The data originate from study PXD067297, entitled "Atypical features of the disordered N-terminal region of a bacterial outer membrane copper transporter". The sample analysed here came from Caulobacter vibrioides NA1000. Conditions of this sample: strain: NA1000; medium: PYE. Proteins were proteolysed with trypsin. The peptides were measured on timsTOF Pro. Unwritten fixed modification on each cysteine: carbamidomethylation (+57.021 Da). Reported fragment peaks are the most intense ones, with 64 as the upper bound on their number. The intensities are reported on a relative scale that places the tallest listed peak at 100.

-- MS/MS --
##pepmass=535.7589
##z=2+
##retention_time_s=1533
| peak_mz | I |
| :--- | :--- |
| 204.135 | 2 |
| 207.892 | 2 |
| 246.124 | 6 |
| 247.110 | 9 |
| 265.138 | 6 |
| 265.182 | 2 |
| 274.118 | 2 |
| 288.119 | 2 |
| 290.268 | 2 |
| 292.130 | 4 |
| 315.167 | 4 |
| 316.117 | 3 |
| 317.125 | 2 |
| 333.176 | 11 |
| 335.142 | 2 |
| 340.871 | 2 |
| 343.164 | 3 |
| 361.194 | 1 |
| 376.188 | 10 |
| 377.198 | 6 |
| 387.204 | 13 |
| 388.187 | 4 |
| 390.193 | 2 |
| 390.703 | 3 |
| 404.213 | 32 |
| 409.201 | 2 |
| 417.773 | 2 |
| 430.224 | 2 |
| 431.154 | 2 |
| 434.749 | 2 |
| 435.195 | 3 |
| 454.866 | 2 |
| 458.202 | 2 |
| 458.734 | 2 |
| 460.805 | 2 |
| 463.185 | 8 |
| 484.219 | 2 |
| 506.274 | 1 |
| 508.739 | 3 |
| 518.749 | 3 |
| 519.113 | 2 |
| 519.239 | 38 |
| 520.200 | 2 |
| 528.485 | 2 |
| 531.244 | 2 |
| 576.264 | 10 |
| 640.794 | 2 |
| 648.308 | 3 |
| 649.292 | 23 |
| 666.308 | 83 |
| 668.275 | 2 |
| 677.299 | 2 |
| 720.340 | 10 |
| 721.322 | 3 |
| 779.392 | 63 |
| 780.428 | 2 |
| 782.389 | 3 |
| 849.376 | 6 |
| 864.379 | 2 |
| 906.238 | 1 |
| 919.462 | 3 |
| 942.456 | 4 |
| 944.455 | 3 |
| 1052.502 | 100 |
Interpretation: QYIFDAQ[Deamidated]GK
Conf.: 99%
Modifications: deamidation on Q7
Bonds covered: 7 of 8
Source protein: TonB-dependent outer membrane receptor (CCNA_01155, A0A0H3C8S1)
Residues whose order the peaks leave open: G8-K9
Fragment ions: 204.14 y2; 274.12 b2-H2O; 292.13 b2; 315.17 y3-H2O; 333.18 y3; 376.19 int(IFD); 387.20 b3-H2O; 388.19 b3-NH3; 404.21 y4; 463.19 int(FDAQ[Deamidated]); 519.24 y5; 649.29 b5-H2O; 666.31 y6; 720.34 b6-H2O; 721.32 b6-NH3; 779.39 y7; 849.38 b7-H2O; 942.46 y8